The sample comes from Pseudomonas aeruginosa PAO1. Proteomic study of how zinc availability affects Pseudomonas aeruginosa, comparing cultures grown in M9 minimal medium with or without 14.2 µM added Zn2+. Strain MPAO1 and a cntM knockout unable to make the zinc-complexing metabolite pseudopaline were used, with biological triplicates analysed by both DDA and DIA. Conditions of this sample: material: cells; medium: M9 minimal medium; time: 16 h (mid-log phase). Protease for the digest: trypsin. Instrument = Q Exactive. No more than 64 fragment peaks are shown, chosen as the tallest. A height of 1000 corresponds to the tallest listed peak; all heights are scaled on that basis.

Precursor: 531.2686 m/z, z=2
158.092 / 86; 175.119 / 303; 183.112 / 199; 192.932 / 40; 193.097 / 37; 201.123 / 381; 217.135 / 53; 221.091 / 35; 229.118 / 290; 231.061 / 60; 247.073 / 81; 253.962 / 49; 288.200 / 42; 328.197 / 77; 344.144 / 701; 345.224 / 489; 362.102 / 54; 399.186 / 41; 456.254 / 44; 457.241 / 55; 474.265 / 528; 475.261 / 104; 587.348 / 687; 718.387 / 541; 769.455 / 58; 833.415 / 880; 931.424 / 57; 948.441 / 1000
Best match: IDDMIEGLR [confident, 99%]
Modifications: none
Calculated mass: 1060.5223 Da
Precursor mass error: +0.3 ppm
Backbone bonds with an ion: 8 of 8
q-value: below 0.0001
Protein: Gamma-glutamyl phosphate reductase (proA, Q9HX20)
Protein positions: 80-88
Observed mass: 1060.523 Da
Marked peaks:
948.441	y_8
833.415	y_7
344.144	b_3
587.348	y_5
718.387	y_6
474.265	y_4
345.224	y_3
201.123	a_2
175.119	y_1
229.118	b_2
158.092	y_1-NH3
247.073	int. DM
328.197	y_3-NH3
231.061	int. DD
931.424	y_8-NH3
457.241	y_4-NH3
362.102	int. DDM
456.254	y_4-H2O
288.200	y_2